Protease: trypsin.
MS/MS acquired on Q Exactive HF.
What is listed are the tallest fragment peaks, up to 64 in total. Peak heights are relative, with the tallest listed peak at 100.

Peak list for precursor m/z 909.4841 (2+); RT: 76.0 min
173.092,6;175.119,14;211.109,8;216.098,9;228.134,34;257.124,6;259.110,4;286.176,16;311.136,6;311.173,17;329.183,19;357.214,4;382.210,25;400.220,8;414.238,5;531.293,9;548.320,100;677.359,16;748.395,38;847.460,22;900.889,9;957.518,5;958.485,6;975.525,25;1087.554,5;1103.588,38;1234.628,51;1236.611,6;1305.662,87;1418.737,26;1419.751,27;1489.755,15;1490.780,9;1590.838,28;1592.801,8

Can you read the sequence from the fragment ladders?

The precursor appears at m/z 909.4841 with charge 2+; its neutral mass is 1816.954 Da.

y-ion ladder, read starting at the C-terminus, from H2O plus a proton (19.018):
y1 175.119: +156.101 = R
y 548.320: +373.201 = a gap, not read here
y 677.359: +129.039 = E
y 748.395: +71.036 = A
y 847.460: +99.065 = V
y 975.525: +128.065 = Q
y 1103.588: +128.063 = Q
y 1234.628: +131.040 = M
y 1305.662: +71.034 = A
y 1418.737: +113.075 = L/I
y 1489.755: +71.018 = A
Intact peptide (MH+) less the final y ion: 328.21 = a gap, not read here

b series, N-terminal residue first, counted from a proton (1.007):
b2 228.134: +227.127 = a gap, perhaps A + R, or L/I + N, or Q + V
b3 329.183: +101.049 = T
b4 400.220: +71.037 = A

These singly charged ions give only part of the sequence: [227.127 Da]TALAMQQVAE[373.201 Da]R. Read L as L or I.

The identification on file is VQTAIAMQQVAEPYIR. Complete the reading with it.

- VQ: calculated 227.127, observed 227.127
- PYI: calculated 373.200, observed 373.201
Calculated mass 1816.951 Da; observed 1816.954 Da.

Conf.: 0.99
Peak identities:
| m/z | ion |
|---|---|
| 548.320 | y4 |
| 1305.662 | y11 |
| 1234.628 | y10 |
| 748.395 | y6 |
| 1103.588 | y9 |
| 228.134 | b2 |
| 1590.838 | y14 |
| 1419.751 | y12 M+1 |
| 1418.737 | y12 |
| 382.210 | b4-H2O |
| 975.525 | y8 |
| 847.460 | y7 |
| 329.183 | b3 |
| 311.173 | b3-H2O |
| 677.359 | y5 |
| 286.176 | int(TAI) |
| 1489.755 | y13 |
| 175.119 | y1 |
| 531.293 | y4-NH3 |
| 400.220 | b4 |
| 211.109 | b2-NH3 |
| 173.092 | int(TA) |
| 958.485 | y8-NH3 |
| 257.124 | int(QQ) |
| 957.518 | y8-H2O |
| 414.238 | int(QTAI) |
| 357.214 | int(TAIA) |